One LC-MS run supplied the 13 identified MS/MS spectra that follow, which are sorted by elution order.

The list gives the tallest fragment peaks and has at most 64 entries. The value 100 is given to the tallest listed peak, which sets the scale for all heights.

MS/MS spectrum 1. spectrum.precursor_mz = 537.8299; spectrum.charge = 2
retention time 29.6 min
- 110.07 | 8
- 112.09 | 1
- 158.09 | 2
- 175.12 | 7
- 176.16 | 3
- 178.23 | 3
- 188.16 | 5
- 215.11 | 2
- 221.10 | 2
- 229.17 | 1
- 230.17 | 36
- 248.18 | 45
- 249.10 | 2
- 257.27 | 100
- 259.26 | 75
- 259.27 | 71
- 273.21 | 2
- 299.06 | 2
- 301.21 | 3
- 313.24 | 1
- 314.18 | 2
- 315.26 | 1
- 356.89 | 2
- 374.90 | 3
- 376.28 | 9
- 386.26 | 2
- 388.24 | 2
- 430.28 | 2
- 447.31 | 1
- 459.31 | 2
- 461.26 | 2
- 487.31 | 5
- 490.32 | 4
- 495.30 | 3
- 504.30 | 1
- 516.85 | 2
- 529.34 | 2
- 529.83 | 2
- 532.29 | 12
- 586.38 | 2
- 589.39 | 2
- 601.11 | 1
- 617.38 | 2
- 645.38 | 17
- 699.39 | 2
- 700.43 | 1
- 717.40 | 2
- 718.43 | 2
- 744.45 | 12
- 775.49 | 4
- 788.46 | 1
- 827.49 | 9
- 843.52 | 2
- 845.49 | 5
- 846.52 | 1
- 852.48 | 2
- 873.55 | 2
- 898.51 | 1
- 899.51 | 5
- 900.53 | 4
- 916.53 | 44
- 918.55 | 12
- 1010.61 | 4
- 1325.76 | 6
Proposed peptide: [+229.1629]-GSSAIVVGR
Confidence: 0.90
Ion assignments: 175.12 -> y1 | 430.28 -> y4 | 788.46 -> y8 | 461.26 -> b3 | 532.29 -> b4 | 645.38 -> b5 | 744.45 -> b6 | 843.52 -> b7 | 900.53 -> b8 | 158.09 -> y1-NH3 | 215.11 -> y2-NH3 | 314.18 -> y3-NH3 | 504.30 -> a4 | 617.38 -> a5 | 112.09 -> imm. R-NH3 | 230.17 -> tag ion

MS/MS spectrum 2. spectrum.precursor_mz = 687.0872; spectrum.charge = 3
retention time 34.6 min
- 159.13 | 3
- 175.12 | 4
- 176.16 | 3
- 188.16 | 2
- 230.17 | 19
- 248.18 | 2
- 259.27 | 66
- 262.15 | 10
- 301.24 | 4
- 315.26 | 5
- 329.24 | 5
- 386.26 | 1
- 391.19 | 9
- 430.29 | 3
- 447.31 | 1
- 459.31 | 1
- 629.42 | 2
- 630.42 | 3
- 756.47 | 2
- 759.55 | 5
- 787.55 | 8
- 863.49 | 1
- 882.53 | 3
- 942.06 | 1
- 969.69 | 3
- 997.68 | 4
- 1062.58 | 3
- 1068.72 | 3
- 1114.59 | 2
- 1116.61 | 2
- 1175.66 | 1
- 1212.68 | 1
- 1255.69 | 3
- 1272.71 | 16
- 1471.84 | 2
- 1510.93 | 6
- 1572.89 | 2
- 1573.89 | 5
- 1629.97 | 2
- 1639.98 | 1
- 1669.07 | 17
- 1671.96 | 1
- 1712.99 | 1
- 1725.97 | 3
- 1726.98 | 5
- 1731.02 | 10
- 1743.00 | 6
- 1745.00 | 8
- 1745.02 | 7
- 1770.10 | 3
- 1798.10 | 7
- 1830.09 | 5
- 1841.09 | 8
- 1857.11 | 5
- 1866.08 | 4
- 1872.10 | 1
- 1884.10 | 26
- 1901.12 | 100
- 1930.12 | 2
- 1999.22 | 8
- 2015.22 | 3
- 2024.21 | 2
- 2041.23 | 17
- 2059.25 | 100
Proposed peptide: [+229.1629]-VTK[+229.1629]PLAQK[+229.1629]DESR
Confidence: 0.99
Ion assignments: 175.12 -> y1 | 262.15 -> y2 | 391.19 -> y3 | 863.49 -> y5 | 1062.58 -> y7 | 1175.66 -> y8 | 1272.71 -> y9 | 1629.97 -> y10 | 1731.02 -> y11 | 329.24 -> b1 | 430.29 -> b2 | 787.55 -> b3 | 997.68 -> b5 | 1068.72 -> b6 | 1669.07 -> b9 | 1798.10 -> b10 | 1255.69 -> y9-NH3 | 301.24 -> a1 | 759.55 -> a3 | 969.69 -> a5 | 2059.25 -> p | 882.53 -> internal-PLAQK[+229.1629]D | 230.17 -> tag ion

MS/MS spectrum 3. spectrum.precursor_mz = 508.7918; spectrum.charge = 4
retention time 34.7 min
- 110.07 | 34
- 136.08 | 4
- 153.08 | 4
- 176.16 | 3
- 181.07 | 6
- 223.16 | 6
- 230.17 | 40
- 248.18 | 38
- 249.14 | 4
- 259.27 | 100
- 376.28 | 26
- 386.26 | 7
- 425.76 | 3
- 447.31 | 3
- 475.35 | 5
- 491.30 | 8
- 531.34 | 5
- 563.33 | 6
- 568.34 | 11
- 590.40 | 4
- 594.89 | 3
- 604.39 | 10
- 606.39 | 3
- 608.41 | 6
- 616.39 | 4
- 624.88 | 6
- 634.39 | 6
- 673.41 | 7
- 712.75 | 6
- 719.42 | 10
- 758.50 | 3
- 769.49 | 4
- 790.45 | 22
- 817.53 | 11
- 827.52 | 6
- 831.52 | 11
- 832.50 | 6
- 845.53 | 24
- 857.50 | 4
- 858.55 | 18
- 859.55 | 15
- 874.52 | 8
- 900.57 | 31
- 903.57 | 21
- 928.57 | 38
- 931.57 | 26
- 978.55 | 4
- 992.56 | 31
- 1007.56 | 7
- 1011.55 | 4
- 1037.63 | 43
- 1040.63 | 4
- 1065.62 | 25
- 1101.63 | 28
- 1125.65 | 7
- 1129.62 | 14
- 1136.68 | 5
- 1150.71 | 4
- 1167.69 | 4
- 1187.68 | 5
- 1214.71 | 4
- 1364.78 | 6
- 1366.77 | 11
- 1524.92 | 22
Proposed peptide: [+229.1629]-GK[+229.1629]GGSM[+15.9949]HIADLDK[+229.1629]
Confidence: 0.99
Ion assignments: 376.28 -> y1 | 491.30 -> y2 | 604.39 -> y3 | 719.42 -> y4 | 790.45 -> y5 | 758.50 -> b4 | 845.53 -> b5 | 992.56 -> b6 | 1129.62 -> b7 | 827.52 -> b5-H2O | 928.57 -> b6-CH4SO | 1065.62 -> b7-CH4SO | 1364.78 -> b10-CH4SO | 817.53 -> a5 | 1101.63 -> a7 | 110.07 -> imm. H | 230.17 -> tag ion

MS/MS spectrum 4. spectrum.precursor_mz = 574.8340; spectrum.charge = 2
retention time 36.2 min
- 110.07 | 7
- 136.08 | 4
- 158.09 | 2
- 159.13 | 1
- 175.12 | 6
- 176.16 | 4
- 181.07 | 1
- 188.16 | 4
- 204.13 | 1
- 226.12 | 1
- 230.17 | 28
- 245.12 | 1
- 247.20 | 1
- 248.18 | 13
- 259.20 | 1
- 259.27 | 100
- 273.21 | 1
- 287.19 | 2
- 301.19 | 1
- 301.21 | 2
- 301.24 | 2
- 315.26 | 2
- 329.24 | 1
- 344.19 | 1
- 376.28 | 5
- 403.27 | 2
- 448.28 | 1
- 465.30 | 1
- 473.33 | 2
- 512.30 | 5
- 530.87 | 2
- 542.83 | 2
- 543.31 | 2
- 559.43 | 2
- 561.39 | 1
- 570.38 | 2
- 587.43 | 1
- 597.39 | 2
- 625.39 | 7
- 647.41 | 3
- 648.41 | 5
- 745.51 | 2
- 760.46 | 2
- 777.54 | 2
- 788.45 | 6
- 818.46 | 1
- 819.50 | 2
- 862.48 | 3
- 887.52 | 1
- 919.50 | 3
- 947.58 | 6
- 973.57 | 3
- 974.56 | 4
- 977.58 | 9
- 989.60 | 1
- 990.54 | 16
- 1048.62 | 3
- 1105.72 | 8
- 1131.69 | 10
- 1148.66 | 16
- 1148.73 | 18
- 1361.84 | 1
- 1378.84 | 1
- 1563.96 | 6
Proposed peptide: [+229.1629]-GPQIYVSR
Confidence: 0.90
Ion assignments: 175.12 -> y1 | 862.48 -> y7 | 287.19 -> b1 | 512.30 -> b3 | 625.39 -> b4 | 788.45 -> b5 | 887.52 -> b6 | 974.56 -> b7 | 158.09 -> y1-NH3 | 245.12 -> y2-NH3 | 344.19 -> y3-NH3 | 259.20 -> a1 | 597.39 -> a4 | 760.46 -> a5 | 1148.66 -> p | 136.08 -> imm. Y | 230.17 -> tag ion

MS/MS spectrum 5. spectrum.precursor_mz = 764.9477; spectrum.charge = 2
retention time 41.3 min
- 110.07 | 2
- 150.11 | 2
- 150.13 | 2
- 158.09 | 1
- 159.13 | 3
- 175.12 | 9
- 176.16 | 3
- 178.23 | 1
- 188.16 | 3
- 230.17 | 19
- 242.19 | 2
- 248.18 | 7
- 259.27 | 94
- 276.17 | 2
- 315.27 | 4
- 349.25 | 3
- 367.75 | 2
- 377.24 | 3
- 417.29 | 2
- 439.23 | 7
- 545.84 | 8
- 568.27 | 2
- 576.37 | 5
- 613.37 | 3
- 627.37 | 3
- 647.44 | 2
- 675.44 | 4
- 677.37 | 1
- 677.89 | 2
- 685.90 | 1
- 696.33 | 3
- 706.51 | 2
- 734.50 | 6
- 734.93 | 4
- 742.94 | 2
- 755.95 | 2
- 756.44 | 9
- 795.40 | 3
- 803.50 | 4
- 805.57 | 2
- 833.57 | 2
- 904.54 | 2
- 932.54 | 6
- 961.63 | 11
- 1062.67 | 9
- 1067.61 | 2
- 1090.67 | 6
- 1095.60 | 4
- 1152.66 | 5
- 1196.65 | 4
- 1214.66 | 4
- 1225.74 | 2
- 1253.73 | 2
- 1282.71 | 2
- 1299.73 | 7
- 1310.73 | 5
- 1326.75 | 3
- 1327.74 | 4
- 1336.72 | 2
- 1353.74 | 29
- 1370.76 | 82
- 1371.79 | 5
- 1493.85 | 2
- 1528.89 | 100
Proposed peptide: [+229.1629]-FK[+229.1629]VQEYTR
Confidence: 0.99
Ion assignments: 175.12 -> y1 | 276.17 -> y2 | 439.23 -> y3 | 568.27 -> y4 | 696.33 -> y5 | 795.40 -> y6 | 1152.66 -> y7 | 377.24 -> b1 | 734.50 -> b2 | 833.57 -> b3 | 961.63 -> b4 | 1090.67 -> b5 | 545.84 -> b5^2 | 1253.73 -> b6 | 627.37 -> b6^2 | 677.89 -> b7^2 | 158.09 -> y1-NH3 | 349.25 -> a1 | 706.51 -> a2 | 805.57 -> a3 | 1062.67 -> a5 | 1225.74 -> a6 | 755.95 -> p-H2O^2 | 756.44 -> p-NH3^2 | 1528.89 -> p | 230.17 -> tag ion

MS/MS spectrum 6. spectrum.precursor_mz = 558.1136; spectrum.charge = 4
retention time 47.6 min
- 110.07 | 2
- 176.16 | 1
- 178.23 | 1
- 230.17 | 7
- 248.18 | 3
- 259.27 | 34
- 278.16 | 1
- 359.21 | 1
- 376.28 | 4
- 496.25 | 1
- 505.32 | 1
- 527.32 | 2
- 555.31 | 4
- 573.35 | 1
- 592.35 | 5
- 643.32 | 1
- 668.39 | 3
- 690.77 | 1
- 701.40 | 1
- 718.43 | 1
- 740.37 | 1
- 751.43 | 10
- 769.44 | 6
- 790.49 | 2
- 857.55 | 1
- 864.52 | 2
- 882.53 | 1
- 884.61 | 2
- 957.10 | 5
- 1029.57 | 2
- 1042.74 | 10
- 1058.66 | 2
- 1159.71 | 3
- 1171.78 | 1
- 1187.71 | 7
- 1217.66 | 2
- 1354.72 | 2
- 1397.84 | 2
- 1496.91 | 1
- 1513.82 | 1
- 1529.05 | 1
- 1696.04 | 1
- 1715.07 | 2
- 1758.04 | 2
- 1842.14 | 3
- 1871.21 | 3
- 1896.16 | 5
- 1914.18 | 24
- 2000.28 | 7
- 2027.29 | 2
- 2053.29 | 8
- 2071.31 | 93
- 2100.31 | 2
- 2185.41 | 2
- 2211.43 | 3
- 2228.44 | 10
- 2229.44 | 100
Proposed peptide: [+229.1629]-ETLQK[+229.1629]EPLVK[+229.1629]K[+229.1629]
Confidence: 0.90
Ion assignments: 376.28 -> y1 | 1042.74 -> y5 | 1171.78 -> y6 | 1529.05 -> y7 | 359.21 -> b1 | 573.35 -> b3 | 701.40 -> b4 | 1058.66 -> b5 | 1187.71 -> b6 | 1397.84 -> b8 | 1496.91 -> b9 | 1159.71 -> a6 | 2229.44 -> p | 230.17 -> tag ion
Further peaks fit a co-eluting peptide: [+229.1629]-TSHITIVVSEK[+229.1629] [z=3] - 505.32 -> y2 | 555.31 -> b3 | 592.35 -> y3 | 668.39 -> b4 | 769.44 -> b5 | 790.49 -> y5 | 882.53 -> b6

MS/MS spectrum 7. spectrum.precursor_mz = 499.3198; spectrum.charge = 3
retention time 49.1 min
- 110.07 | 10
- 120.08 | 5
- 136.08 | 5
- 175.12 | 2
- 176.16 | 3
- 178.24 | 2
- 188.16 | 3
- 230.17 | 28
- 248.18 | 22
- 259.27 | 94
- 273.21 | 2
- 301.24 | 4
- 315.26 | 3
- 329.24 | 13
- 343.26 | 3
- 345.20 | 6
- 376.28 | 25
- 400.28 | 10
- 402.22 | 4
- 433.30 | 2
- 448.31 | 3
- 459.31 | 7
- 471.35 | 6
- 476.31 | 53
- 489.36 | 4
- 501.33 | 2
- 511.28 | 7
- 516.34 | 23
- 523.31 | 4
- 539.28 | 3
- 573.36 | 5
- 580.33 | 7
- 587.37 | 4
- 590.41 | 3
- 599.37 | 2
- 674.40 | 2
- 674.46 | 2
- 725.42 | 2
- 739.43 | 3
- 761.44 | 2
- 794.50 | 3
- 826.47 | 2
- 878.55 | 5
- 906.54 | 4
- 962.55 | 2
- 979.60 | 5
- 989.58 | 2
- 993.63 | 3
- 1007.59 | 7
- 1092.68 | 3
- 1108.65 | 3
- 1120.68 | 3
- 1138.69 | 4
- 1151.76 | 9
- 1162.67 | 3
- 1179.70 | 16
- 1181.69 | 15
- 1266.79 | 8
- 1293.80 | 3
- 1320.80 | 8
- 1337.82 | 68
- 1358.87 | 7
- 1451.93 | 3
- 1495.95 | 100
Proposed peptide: [+229.1629]-DK[+229.1629]GFTLK[+229.1629]
Confidence: 0.90
Ion assignments: 376.28 -> y1 | 489.36 -> y2 | 590.41 -> y3 | 794.50 -> y5 | 1151.76 -> y6 | 345.20 -> b1 | 906.54 -> b4 | 1007.59 -> b5 | 1120.68 -> b6 | 471.35 -> y2-H2O | 989.58 -> b5-H2O | 674.46 -> a2 | 878.55 -> a4 | 979.60 -> a5 | 1092.68 -> a6 | 1495.95 -> p | 120.08 -> imm. F | 230.17 -> tag ion

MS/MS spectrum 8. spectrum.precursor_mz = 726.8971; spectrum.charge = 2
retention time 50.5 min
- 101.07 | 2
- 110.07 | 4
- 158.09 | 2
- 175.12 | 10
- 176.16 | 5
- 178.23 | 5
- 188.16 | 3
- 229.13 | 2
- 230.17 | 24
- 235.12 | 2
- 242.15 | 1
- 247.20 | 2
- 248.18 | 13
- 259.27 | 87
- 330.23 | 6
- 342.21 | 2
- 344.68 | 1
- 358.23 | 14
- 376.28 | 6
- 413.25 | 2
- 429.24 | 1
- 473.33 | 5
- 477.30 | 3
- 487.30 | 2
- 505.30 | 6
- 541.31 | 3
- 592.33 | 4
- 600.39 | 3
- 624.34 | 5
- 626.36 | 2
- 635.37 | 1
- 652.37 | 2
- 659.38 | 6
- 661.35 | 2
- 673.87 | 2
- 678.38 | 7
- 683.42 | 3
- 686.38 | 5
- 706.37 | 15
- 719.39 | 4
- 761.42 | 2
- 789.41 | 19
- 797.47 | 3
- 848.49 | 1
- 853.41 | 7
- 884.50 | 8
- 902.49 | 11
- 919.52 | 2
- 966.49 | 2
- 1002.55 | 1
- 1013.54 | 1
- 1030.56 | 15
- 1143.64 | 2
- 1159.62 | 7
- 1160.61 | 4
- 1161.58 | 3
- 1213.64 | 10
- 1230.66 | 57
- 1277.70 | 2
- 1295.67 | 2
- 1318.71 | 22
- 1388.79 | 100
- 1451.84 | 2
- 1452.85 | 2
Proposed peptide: [+229.1629]-QFSNM[+15.9949]LQLAR
Confidence: 0.90
Ion assignments: 175.12 -> y1 | 487.30 -> y4 | 600.39 -> y5 | 358.23 -> b1 | 505.30 -> b2 | 592.33 -> b3 | 706.37 -> b4 | 853.41 -> b5 | 966.49 -> b6 | 158.09 -> y1-NH3 | 229.13 -> y2-NH3 | 342.21 -> y3-NH3 | 683.42 -> y6-CH4SO | 797.47 -> y7-CH4SO | 884.50 -> y8-CH4SO | 789.41 -> b5-CH4SO | 902.49 -> b6-CH4SO | 1030.56 -> b7-CH4SO | 1143.64 -> b8-CH4SO | 330.23 -> a1 | 477.30 -> a2 | 678.38 -> a4 | 101.07 -> imm. Q | 230.17 -> tag ion

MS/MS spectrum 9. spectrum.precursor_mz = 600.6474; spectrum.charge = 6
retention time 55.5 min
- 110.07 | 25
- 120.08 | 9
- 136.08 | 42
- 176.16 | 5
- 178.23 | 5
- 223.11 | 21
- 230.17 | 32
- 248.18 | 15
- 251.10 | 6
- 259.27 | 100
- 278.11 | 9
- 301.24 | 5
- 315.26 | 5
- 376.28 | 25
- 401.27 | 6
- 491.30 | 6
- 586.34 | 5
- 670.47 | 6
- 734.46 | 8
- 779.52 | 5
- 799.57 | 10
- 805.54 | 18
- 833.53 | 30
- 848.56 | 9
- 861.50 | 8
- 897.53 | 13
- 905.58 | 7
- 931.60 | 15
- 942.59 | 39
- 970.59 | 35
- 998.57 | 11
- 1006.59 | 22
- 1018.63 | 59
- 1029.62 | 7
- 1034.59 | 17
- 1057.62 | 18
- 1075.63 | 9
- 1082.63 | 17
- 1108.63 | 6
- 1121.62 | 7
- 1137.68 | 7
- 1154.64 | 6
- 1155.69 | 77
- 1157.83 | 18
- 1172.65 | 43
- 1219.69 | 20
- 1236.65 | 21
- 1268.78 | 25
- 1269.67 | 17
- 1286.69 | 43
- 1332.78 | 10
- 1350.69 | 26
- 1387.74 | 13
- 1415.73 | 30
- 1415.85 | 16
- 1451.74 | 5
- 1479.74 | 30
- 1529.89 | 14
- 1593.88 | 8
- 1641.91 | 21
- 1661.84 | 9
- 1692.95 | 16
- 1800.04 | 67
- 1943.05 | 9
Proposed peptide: [+229.1629]-M[+15.9949]K[+229.1629]YHSNDEISYYNFLHSM[+15.9949]K[+229.1629]DK[+229.1629]
Confidence: 0.99
Ion assignments: 376.28 -> y1 | 491.30 -> y2 | 848.56 -> y3 | 1082.63 -> y5 | 1219.69 -> y6 | 1332.78 -> y7 | 1593.88 -> y9 | 734.46 -> b2 | 897.53 -> b3 | 1034.59 -> b4 | 1121.62 -> b5 | 1350.69 -> b7 | 1479.74 -> b8 | 931.60 -> y4-CH4SO | 1018.63 -> y5-CH4SO | 1155.69 -> y6-CH4SO | 1268.78 -> y7-CH4SO | 1415.85 -> y8-CH4SO | 1529.89 -> y9-CH4SO | 1692.95 -> y10-CH4SO | 1943.05 -> y12-CH4SO | 670.47 -> b2-CH4SO | 833.53 -> b3-CH4SO | 970.59 -> b4-CH4SO | 1057.62 -> b5-CH4SO | 1286.69 -> b7-CH4SO | 1415.73 -> b8-CH4SO | 1661.84 -> b10-H2O | 1006.59 -> a4 | 1451.74 -> a8 | 110.07 -> imm. H | 120.08 -> imm. F | 136.08 -> imm. Y | 230.17 -> tag ion

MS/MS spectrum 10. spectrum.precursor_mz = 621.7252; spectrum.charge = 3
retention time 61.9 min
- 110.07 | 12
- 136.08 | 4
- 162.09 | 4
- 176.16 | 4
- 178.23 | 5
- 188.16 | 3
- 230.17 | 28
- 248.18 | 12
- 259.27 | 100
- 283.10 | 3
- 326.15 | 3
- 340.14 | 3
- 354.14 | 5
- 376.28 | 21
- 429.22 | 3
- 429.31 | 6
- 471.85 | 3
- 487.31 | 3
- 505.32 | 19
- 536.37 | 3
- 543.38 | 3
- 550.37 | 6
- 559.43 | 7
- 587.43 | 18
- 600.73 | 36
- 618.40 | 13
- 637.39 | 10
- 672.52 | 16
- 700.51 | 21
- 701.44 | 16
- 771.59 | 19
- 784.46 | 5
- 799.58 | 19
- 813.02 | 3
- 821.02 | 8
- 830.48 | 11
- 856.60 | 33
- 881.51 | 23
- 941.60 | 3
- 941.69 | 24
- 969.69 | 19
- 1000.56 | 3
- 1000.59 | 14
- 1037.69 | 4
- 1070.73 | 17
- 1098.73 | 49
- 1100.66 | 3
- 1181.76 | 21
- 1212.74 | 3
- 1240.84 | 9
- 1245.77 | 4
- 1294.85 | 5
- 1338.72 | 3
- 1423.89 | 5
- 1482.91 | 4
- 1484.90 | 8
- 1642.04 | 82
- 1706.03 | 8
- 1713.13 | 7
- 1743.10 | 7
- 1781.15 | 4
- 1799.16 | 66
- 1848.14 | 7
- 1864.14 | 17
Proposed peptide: [+229.1629]-K[+229.1629]LVGLEM[+15.9949]IEK[+229.1629]
Confidence: 0.99
Ion assignments: 376.28 -> y1 | 505.32 -> y2 | 618.40 -> y3 | 587.43 -> b1 | 700.51 -> b2 | 799.58 -> b3 | 856.60 -> b4 | 969.69 -> b5 | 1098.73 -> b6 | 1245.77 -> b7 | 487.31 -> y2-H2O | 701.44 -> y4-CH4SO | 830.48 -> y5-CH4SO | 1000.59 -> y7-CH4SO | 1212.74 -> y9-CH4SO | 1181.76 -> b7-CH4SO | 1294.85 -> b8-CH4SO | 1423.89 -> b9-CH4SO | 559.43 -> a1 | 672.52 -> a2 | 771.59 -> a3 | 941.69 -> a5 | 1070.73 -> a6 | 230.17 -> tag ion

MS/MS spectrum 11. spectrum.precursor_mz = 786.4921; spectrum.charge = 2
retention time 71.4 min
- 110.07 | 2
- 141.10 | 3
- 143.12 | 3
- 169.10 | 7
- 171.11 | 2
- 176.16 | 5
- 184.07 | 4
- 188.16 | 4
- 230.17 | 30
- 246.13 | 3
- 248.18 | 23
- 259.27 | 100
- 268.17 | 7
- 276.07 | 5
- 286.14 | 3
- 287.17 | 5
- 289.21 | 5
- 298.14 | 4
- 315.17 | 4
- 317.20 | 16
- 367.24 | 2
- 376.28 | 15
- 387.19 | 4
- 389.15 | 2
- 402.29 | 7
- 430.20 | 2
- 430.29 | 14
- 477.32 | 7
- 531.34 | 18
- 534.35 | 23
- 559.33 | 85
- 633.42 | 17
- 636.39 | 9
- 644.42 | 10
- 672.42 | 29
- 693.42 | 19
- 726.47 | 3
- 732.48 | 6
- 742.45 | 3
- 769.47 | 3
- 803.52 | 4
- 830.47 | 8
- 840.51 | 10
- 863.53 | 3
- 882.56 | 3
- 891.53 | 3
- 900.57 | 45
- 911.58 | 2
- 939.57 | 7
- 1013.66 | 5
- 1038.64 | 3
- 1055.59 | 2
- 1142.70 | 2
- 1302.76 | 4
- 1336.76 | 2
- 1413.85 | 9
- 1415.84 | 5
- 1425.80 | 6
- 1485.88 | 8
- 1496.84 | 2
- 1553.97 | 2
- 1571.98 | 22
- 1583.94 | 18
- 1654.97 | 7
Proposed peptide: [+229.1629]-SLEIPAVVGTK[+229.1629]
Confidence: 0.99
Ion assignments: 376.28 -> y1 | 477.32 -> y2 | 534.35 -> y3 | 633.42 -> y4 | 732.48 -> y5 | 803.52 -> y6 | 900.57 -> y7 | 1013.66 -> y8 | 1142.70 -> y9 | 317.20 -> b1 | 430.29 -> b2 | 559.33 -> b3 | 672.42 -> b4 | 769.47 -> b5 | 840.51 -> b6 | 939.57 -> b7 | 1038.64 -> b8 | 882.56 -> y7-H2O | 289.21 -> a1 | 402.29 -> a2 | 531.34 -> a3 | 644.42 -> a4 | 911.58 -> a7 | 1571.98 -> p | 141.10 -> internal-PA-CO | 143.12 -> internal-AV-CO | 169.10 -> internal-PA | 171.11 -> internal-AV | 268.17 -> internal-PAV | 367.24 -> internal-PAVV | 230.17 -> tag ion

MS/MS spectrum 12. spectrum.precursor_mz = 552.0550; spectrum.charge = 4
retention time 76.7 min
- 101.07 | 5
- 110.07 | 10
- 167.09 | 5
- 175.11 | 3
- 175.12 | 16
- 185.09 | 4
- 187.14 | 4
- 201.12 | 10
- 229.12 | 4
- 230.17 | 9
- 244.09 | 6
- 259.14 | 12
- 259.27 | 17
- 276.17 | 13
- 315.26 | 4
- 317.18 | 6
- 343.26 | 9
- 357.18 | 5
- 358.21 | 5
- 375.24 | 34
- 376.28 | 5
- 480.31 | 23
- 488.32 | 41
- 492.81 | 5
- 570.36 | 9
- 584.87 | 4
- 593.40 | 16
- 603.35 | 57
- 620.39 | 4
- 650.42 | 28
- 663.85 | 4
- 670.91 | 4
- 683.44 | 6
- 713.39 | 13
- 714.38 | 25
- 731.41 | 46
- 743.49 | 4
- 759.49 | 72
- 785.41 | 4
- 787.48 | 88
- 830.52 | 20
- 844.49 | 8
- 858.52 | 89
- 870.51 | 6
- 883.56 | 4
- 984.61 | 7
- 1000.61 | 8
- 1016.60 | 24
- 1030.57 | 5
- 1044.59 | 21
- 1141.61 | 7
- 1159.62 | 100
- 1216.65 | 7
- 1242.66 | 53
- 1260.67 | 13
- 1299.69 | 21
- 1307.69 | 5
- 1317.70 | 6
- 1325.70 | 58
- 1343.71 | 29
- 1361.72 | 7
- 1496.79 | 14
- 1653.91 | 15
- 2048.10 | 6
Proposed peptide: [+229.1629]-LHLGHAWDTTLQDIVTR
Confidence: 0.99
Ion assignments: 175.12 -> y1 | 276.17 -> y2 | 375.24 -> y3 | 488.32 -> y4 | 603.35 -> y5 | 731.41 -> y6 | 844.49 -> y7 | 343.26 -> b1 | 480.31 -> b2 | 593.40 -> b3 | 650.42 -> b4 | 787.48 -> b5 | 858.52 -> b6 | 1044.59 -> b7 | 1159.62 -> b8 | 1260.67 -> b9 | 1361.72 -> b10 | 259.14 -> y2-NH3 | 358.21 -> y3-NH3 | 713.39 -> y6-H2O | 714.38 -> y6-NH3 | 1141.61 -> b8-H2O | 1242.66 -> b9-H2O | 1343.71 -> b10-H2O | 315.26 -> a1 | 759.49 -> a5 | 830.52 -> a6 | 1016.60 -> a7 | 201.12 -> internal-VT | 229.12 -> internal-DI | 244.09 -> internal-QD | 357.18 -> internal-LQD | 101.07 -> imm. Q | 110.07 -> imm. H | 230.17 -> tag ion

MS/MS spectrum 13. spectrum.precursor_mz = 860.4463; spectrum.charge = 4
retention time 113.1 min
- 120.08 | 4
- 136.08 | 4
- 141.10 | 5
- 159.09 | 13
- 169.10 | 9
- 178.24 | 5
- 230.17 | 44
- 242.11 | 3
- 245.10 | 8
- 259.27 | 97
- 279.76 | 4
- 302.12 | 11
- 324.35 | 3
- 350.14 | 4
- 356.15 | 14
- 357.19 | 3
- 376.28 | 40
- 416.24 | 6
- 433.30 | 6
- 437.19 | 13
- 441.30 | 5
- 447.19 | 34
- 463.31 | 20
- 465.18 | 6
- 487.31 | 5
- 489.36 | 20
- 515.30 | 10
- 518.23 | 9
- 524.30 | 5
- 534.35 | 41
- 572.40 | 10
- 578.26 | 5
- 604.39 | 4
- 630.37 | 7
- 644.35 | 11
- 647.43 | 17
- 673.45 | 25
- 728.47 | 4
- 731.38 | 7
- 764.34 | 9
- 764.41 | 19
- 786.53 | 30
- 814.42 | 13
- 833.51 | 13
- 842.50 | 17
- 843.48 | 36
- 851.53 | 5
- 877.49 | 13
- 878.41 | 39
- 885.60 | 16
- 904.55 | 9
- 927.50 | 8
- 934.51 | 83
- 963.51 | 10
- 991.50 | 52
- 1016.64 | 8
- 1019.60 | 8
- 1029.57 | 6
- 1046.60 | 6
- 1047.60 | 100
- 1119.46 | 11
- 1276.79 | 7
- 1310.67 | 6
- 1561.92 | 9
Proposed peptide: [+229.1629]-ADVESM[+15.9949]IPM[+15.9949]GYIGEPEEIAAVAAWLASK[+229.1629]
Confidence: 0.90
Ion assignments: 376.28 -> y1 | 463.31 -> y2 | 534.35 -> y3 | 647.43 -> y4 | 833.51 -> y5 | 904.55 -> y6 | 416.24 -> b2 | 515.30 -> b3 | 644.35 -> b4 | 731.38 -> b5 | 878.41 -> b6 | 991.50 -> b7 | 927.50 -> y16-NH3^2 | 814.42 -> b6-CH4SO | 487.31 -> a3 | 963.51 -> a7 | 302.12 -> internal-PM[+15.9949]G | 356.15 -> internal-EPE | 465.18 -> internal-PM[+15.9949]GY | 578.26 -> internal-PM[+15.9949]GYI | 136.08 -> imm. Y | 159.09 -> imm. W | 230.17 -> tag ion

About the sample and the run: Sampled organism(s): Bacillus subtilis PY79. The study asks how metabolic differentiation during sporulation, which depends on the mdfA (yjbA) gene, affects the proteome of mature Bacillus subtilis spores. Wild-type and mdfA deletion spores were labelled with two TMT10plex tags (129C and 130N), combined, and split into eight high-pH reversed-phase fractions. Conditions of this sample: strain: PY79; material: mature spores; extract: high pH reversed-phase peptide fraction; fraction: 6. Proteins were proteolysed with trypsin. Data were collected on Orbitrap Fusion.